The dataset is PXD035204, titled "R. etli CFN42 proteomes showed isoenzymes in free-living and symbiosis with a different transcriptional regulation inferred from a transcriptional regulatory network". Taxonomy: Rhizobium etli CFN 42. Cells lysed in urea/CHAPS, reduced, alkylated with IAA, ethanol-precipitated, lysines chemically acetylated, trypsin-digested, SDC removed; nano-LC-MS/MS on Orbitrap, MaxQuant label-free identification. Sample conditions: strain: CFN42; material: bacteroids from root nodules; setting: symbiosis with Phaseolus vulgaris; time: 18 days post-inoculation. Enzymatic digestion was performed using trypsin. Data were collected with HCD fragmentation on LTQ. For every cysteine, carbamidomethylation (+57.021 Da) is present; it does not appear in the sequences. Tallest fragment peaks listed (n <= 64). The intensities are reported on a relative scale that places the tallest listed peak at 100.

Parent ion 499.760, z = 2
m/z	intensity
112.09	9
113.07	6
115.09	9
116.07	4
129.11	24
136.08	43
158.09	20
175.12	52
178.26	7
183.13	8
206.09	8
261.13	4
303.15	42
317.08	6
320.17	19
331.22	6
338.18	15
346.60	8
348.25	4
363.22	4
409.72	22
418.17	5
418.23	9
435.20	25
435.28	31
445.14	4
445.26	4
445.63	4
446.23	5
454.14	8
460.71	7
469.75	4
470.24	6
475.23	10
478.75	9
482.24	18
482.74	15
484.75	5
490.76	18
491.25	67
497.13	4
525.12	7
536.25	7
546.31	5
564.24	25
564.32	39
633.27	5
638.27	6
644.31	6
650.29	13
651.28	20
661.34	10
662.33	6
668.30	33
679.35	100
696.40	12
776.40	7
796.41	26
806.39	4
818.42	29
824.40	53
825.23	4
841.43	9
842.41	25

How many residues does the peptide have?
Residues: 7.

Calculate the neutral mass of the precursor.
The m/z less the proton mass (1.00728), all multiplied by 2, is 997.505 Da.

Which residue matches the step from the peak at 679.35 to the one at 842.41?
The gap amounts to 163.06; the matching residue is tyrosine (Y) at residue mass 163.06.

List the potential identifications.
* RYDEIFR [98%]

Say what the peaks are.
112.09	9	imm. R-NH3
113.07	6	none
115.09	9	none
116.07	4	none
129.11	24	a1
136.08	43	imm. Y
158.09	20	y1-NH3
175.12	52	y1
178.26	7	none
183.13	8	none
206.09	8	none
261.13	4	none
303.15	42	b2-NH3
317.08	6	none
320.17	19	b2
331.22	6	none
338.18	15	none
346.60	8	none
348.25	4	none
363.22	4	none
409.72	22	none
418.17	5	b3-NH3
418.23	9	none
435.20	25	b3
435.28	31	y3
445.14	4	none
445.26	4	none
445.63	4	none
446.23	5	none
454.14	8	none
460.71	7	none
469.75	4	none
470.24	6	none
475.23	10	none
478.75	9	none
482.24	18	none
482.74	15	none
484.75	5	none
490.76	18	prec-H2O^2
491.25	67	prec-NH3^2
497.13	4	none
525.12	7	none
536.25	7	a4
546.31	5	y4-H2O
564.24	25	b4
564.32	39	y4
633.27	5	none
638.27	6	none
644.31	6	none
650.29	13	none
651.28	20	none
661.34	10	y5-H2O
662.33	6	y5-NH3
668.30	33	none
679.35	100	y5
696.40	12	none
776.40	7	none
796.41	26	a6
806.39	4	b6-H2O
818.42	29	none
824.40	53	b6
825.23	4	none
841.43	9	none
842.41	25	y6

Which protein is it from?
Uncharacterized protein (RHE_CH00230, Q2KDN2), residues 71 to 77.

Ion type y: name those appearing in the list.
y1, y3, y4, y5 and y6.

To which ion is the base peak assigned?
The peak at m/z 679.35 belongs to y5, i.e. the last 5 residues (DEIFR), charge 1+.